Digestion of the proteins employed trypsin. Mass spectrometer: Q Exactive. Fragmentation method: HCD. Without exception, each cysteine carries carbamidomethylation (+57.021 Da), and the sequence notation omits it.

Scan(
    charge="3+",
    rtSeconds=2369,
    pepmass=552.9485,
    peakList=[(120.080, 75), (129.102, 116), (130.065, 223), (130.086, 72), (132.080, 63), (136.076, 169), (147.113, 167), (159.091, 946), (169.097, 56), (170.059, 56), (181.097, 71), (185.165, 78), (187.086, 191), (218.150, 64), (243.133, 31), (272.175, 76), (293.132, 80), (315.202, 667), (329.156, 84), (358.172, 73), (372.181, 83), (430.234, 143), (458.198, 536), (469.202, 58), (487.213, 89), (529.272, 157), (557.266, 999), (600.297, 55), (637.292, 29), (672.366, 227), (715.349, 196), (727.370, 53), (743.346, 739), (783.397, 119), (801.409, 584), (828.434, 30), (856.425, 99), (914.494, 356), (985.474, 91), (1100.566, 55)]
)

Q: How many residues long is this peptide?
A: It contains 13 residues.

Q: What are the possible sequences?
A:
1. RGDEVWIEK(+114.04)DPAK (firm, 99%)

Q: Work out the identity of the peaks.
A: 147.11 is y1 +K; 218.15 is y2 +A; 315.20 is y3 +P; 672.37 is y5 +K(+114.04)D; 801.41 is y6 +E; 914.49 is y7 +I; 1100.57 is y8 +W; 329.16 is b3 +RGD; 458.20 is b4 +E; 557.27 is b5 +V; 743.35 is b6 +W; 856.43 is b7 +I; 985.47 is b8 +E; 129.10 is y1-H2O; 130.09 is y1-NH3; 783.40 is y6-H2O; 529.27 is a5; 715.35 is a6; 828.43 is a7; 169.10 is internal PA; 243.13 is internal IE; 358.17 is internal K(+114.04)D; 469.20 is internal EK(+114.04)D-H2O; 487.21 is internal EK(+114.04)D; 600.30 is internal IEK(+114.04)D; 159.09 is W immonium

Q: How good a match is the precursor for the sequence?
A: Taking 552.9495 as the calculated m/z, the error equals -1.8 ppm.

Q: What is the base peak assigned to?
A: What appears at m/z 557.266 is b5, namely the first 5 residues (RGDEV), charge 1+.

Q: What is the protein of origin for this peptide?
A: Complement C1q subcomponent subunit A (C1qa, P98086), residues 211 to 223.